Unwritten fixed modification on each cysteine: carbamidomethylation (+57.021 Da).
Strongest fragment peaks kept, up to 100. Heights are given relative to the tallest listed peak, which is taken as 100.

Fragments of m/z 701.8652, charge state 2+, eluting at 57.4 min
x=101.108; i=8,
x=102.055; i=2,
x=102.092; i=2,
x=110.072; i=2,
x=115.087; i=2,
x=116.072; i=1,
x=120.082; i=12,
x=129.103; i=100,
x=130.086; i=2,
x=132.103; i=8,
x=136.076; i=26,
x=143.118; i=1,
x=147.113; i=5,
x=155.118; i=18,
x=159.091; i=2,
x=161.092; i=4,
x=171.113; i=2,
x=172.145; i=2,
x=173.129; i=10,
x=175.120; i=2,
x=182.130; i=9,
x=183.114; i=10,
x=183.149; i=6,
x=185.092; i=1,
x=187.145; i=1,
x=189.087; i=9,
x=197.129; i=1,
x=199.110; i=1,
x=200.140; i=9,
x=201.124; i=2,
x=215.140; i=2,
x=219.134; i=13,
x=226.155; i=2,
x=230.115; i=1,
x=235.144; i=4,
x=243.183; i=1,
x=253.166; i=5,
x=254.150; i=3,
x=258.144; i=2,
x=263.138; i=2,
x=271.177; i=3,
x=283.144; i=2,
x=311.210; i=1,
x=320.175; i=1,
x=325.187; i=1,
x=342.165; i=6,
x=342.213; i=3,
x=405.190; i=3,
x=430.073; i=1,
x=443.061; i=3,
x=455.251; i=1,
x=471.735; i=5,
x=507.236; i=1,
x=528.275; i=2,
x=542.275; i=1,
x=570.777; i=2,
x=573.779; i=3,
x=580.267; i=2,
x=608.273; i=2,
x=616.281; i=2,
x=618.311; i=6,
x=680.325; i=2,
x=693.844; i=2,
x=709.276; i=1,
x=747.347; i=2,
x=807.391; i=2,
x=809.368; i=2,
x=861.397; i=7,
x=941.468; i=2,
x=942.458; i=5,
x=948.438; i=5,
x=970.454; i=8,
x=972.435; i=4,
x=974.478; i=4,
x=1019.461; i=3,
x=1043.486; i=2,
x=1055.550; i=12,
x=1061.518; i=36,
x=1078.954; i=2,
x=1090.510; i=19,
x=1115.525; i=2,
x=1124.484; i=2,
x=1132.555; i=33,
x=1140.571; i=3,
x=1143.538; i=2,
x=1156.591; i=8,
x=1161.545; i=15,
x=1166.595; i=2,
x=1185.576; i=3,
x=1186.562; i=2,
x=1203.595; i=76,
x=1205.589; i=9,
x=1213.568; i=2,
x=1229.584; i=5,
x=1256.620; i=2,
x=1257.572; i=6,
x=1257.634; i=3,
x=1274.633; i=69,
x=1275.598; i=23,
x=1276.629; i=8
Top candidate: KAAASINEYLTSI + a sodium ion in place of a proton (+21.982 Da) (site open)
Assignment confidence: very likely
Protein: NADPH-dependent glutamate synthase (sudA, A0A0B7GTF1)
Precursor neutral mass: 1401.716 Da
Fragment matches: 132.103 = y1 | 219.134 = y2 | 320.175 = y3 | 747.347 = y6 | 861.397 = y7 | 974.478 = y8 | 1061.518 = y9 | 1132.555 = y10 | 1203.595 = y11 | 1274.633 = y12 | 200.140 = b2 | 271.177 = b3 | 342.213 = b4 | 807.391 = b8 | 970.454 = b9 | 542.275 = b10 2+ | 201.124 = y2-H2O | 1043.486 = y9-H2O | 1115.525 = y10-NH3 | 1185.576 = y11-H2O | 1186.562 = y11-NH3 | 1256.620 = y12-H2O | 1257.572 = y12-NH3 | 182.130 = b2-H2O | 183.114 = b2-NH3 | 253.166 = b3-H2O | 254.150 = b3-NH3 | 325.187 = b4-NH3 | 1166.595 = b11-H2O | 101.108 = a1 | 172.145 = a2 | 243.183 = a3 | 161.092 = int. TS-CO | 187.145 = int. LT-CO | 189.087 = int. TS | 197.129 = int. LT-H2O | 215.140 = int. LT | 230.115 = int. AAS | 136.076 = imm(Y) | 1257.634 = y12-H2O isotope

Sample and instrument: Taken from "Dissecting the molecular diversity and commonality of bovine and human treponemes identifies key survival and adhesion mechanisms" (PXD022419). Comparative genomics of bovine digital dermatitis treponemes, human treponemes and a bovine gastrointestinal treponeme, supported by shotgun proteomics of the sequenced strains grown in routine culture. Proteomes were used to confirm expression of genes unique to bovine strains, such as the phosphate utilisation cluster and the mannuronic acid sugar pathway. Conditions of this sample: material: cell pellet. Proteins were cut into peptides with trypsin. These spectra were measured on Q Exactive.